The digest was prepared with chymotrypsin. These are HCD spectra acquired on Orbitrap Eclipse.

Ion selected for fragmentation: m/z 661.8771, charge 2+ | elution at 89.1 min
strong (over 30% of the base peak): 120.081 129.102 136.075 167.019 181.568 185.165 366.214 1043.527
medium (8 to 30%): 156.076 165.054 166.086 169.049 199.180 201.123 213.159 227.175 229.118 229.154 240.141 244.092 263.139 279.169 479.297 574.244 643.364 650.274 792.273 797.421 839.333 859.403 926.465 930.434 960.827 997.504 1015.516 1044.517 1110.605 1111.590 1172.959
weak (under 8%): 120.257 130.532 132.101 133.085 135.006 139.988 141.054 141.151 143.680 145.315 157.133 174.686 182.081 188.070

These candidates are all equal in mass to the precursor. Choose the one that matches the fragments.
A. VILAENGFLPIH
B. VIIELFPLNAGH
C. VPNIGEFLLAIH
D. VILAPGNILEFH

Candidate A, VILAENGFLPIH. In terms of matched b and y ions, the counts are 8 for A, 4 for B, 1 for C and 5 for D.

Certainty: 99%
Fragment matches:
m/z 120.081: imm. F
m/z 156.076: y1
m/z 185.165: a2
m/z 213.159: b2
m/z 366.214: y3
m/z 479.297: y4
m/z 797.421: y7
m/z 926.465: y8
m/z 997.504: y9
m/z 1110.605: y10